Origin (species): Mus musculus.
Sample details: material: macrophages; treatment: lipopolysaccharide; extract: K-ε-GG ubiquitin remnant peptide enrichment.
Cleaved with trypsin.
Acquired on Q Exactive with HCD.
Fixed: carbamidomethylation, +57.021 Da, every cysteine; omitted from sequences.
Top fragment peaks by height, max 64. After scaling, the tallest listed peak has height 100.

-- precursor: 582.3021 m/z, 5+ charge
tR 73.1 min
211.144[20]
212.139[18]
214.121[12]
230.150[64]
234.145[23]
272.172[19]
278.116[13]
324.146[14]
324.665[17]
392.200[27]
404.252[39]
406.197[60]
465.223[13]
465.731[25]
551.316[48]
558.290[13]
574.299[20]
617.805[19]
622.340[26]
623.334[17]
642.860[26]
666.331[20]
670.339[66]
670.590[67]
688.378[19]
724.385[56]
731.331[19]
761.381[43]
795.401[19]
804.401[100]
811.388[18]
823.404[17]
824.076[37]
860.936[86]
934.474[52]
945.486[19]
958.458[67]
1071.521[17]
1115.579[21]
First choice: TKPLWHNYFLCGFKGIQEHFGLSK (99%)
Mods: only the fixed ones; Elemental formula: C138H199N35O33S; Theoretical neutral mass: 2906.4690 Da; Matched intensity: 60%; Backbone bonds with an ion: 14 of 23; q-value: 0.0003; Protein match: N-acetylgalactosamine kinase (Galk2, Q68FH4); Location: 103-126; Neutral mass: 2906.474 Da; Order taken from the database: T1-K2, P3-L4, H6-Y8, G12-F13, G15-I16, Q17-E18, G21-L22, S23-K24
Assigned peaks:
PL internal	211.144
b2-H2O	212.139
b2	230.150
y2	234.145
NY internal	278.116
WH internal	324.146
y4	404.252
y5	551.316
y10++	558.290
y15+++	574.299
y11++	622.340
y16+++	623.334
y6	688.378
y13++	724.385
y19+++	761.381
y14-H2O++	795.401
y14++	804.401
PLWHNY internal	811.388
y20+++	823.404
y15++	860.936
y16++	934.474
y8	945.486
y10	1115.579